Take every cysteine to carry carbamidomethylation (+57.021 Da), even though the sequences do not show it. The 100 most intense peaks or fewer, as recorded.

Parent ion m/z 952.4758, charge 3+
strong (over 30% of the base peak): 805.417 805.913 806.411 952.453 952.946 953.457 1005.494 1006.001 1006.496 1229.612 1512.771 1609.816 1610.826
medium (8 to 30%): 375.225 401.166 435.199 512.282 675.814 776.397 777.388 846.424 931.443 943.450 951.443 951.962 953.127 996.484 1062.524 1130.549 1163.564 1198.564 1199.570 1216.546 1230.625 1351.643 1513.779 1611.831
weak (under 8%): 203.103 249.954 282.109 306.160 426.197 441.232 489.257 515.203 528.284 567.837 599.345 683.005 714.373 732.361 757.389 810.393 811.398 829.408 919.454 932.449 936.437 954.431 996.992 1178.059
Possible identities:
1) (+43.01)-TTSKASLNPSDTPPSVVNEDFLHDLK	highly likely
PTMs: carbamylation on the N-terminus
Theoretical neutral mass: 2854.3985 Da
Matched intensity: 58%
Cleavages seen: 8 of 25
Organism: Homo sapiens
Observed mass: 2854.406 Da
Residues the ladder does not order: T1-L7, P9-T12, P14-V16, N18-L22, D24-K26
Fragment matches:
375.225 → y3
401.166 → int PSDT
512.282 → y4
714.373 → b7-H2O
805.417 → y14^2
805.913 → y14^2+i
806.411 → y14^2+2i
829.408 → b8-NH3
846.424 → b8
996.484 → y18-H2O^2
996.992 → y18-H2O^2+i
1005.494 → y18^2
1006.001 → y18^2+i
1006.496 → y18^2+2i
1062.524 → y19^2
1130.549 → y9
1163.564 → b22-H2O^2
1229.612 → y10
1230.625 → y10+i
1512.771 → y13
1513.779 → y13+i
1609.816 → y14
1610.826 → y14+i
1611.831 → y14+2i

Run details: Sample origin: Homo sapiens. Experimental condition: strain: LoVo. Proteins were digested with trypsin. The method of fragmentation was HCD.